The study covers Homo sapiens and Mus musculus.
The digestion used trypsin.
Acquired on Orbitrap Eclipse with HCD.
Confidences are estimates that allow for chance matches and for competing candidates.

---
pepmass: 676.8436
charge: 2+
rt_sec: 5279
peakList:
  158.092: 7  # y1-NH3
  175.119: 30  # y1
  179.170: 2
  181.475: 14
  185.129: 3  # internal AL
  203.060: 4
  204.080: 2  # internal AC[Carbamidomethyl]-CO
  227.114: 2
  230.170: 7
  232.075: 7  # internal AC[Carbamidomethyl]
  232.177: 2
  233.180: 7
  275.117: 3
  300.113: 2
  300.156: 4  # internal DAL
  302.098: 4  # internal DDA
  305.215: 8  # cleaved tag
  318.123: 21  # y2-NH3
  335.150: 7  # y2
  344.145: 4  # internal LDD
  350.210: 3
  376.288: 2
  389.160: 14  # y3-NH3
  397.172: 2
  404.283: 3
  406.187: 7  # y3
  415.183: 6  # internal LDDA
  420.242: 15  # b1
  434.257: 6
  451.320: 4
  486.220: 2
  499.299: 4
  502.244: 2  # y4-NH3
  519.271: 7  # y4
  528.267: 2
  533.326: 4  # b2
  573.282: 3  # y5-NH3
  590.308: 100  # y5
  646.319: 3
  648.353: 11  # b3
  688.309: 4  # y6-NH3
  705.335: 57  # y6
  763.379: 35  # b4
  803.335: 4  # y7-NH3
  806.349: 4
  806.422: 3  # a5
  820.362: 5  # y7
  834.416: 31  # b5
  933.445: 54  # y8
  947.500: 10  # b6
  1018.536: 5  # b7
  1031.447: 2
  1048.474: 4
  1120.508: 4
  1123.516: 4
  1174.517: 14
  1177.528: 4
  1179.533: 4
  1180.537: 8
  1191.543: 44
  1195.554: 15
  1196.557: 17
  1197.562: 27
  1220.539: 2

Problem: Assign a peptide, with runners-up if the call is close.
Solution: [TMTpro]-DLDDALAC[Carbamidomethyl]R (confidence 0.99)

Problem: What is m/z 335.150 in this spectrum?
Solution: The annotation at m/z 335.150 is y2, which stands for the last 2 residues (CR), charge 1+.

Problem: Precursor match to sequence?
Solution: Since the calculated m/z is 676.8436, the error works out to 0.0 ppm.

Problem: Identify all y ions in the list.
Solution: y1, y2, y3, y4, y5, y6, y7 and y8.